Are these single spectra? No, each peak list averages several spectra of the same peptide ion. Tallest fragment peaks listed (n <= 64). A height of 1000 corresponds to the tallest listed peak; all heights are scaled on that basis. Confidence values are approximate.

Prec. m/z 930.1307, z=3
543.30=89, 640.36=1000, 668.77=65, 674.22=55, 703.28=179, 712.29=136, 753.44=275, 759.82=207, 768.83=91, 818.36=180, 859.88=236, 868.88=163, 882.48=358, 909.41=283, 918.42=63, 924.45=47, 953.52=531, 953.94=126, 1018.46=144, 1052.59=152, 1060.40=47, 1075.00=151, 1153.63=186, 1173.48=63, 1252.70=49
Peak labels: y5 = 543.30 | y6 = 640.36 | b11++ = 668.77 | b6 = 674.22 | b12-H2O++ = 703.28 | b12++ = 712.29 | y7 = 753.44 | b13-H2O++ = 759.82 | b13++ = 768.83 | b14++ = 818.36 | b15-H2O++ = 859.88 | b15++ = 868.88 | y8 = 882.48 | b16-H2O++ = 909.41 | b16++ = 918.42 | precursor-NH3+++ = 924.45 | y9 = 953.52 | b17++ = 953.94 | b18++ = 1018.46 | y10 = 1052.59 | b9 = 1060.40 | b19++ = 1075.00 | y11 = 1153.63 | b10 = 1173.48 | y12 = 1252.70
Best hit: NDEEDAKEELYSLVTVAEIPPEGLK [99%]
Elemental formula: C122H194N28O46 | Theoretical neutral mass: 2787.3702 Da | Order not shown by the fragments: N1-A6, K7-E9, P21-K25

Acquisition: The sample originates from Zea mays. Frag. method: CID.